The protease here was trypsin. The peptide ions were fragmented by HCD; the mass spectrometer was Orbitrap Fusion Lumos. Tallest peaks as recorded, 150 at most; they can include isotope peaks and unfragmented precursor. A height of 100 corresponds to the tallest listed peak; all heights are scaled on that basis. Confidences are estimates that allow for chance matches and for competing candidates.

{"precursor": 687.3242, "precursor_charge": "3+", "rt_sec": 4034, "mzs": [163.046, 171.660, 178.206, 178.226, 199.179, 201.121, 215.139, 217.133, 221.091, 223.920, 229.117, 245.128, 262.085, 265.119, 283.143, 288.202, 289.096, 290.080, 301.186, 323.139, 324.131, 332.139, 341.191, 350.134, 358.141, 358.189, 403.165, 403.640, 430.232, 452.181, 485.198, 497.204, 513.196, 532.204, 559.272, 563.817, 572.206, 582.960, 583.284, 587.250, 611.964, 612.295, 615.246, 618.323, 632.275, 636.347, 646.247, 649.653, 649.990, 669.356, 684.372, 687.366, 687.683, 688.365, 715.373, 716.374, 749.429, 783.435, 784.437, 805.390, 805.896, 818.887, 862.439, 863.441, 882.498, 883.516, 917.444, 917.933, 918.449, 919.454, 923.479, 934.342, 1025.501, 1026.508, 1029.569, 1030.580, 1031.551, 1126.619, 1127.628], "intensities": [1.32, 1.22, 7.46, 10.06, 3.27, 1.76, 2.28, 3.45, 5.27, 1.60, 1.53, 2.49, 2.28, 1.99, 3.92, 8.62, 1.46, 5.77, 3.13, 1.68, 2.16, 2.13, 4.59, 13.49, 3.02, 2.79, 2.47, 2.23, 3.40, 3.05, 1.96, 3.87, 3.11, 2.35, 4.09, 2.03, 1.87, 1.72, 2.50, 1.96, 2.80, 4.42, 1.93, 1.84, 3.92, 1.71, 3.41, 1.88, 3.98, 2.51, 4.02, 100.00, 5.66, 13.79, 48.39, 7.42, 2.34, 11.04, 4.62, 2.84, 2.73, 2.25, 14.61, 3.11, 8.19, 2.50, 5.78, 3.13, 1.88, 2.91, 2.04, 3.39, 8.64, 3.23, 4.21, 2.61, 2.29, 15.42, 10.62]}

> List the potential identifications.
C[Carbamidomethyl]ELENC[Carbamidomethyl]QPFVVETLHGK
Assignment confidence: confident
Close rivals: none in contention

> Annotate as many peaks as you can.
262.085 a(2), 290.080 b(2), 341.191 y(3), 403.165 b(3), 532.204 b(4), 563.817 y(10) 2+, 646.247 b(5), 684.372 y(6), 783.435 y(7), 784.437 y(7) 13C, 882.498 y(8), 934.342 b(7), 1029.569 y(9), 1030.580 y(9) 13C, 1126.619 y(10), 1127.628 y(10) 13C
Further peaks fit a co-eluting peptide: YGEYFPGTGDLR/2 at m/z 687.82, with 221.091 b(2), 288.202 y(2), 350.134 b(3), 513.196 b(4), 618.323 y(6), 715.373 y(7), 862.439 y(8), 1025.501 y(9)